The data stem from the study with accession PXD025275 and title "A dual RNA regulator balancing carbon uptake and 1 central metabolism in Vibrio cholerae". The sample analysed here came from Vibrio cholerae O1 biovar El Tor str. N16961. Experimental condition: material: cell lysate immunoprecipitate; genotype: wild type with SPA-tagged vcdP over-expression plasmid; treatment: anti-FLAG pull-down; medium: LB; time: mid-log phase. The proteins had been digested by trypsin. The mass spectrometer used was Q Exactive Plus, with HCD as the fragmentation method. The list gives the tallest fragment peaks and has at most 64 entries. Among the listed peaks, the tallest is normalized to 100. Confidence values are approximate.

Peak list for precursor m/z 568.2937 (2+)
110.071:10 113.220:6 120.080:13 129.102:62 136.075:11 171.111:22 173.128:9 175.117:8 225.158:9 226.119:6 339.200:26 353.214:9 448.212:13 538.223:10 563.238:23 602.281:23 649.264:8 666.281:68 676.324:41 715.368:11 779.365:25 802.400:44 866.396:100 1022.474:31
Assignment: LGVSIQEM[+15.9949]SR
ID confidence: high, 99%
Modified residues: oxidation on M8
Molecular formula: C46H82N14O17S
Precursor mass error: +2.2 ppm
Explained intensity: 57%
Backbone bonds with an ion: 6 of 9
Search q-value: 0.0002
Taxon: Vibrio cholerae
Measured neutral mass: 1134.573 Da
Identified fragments: 171.111 -> b2, 175.117 -> y1, 339.200 -> b4-H2O, 538.223 -> y4, 602.281 -> y5-CH4SO, 666.281 -> y5, 715.368 -> y6-CH4SO, 779.365 -> y6, 802.400 -> y7-CH4SO, 866.396 -> y7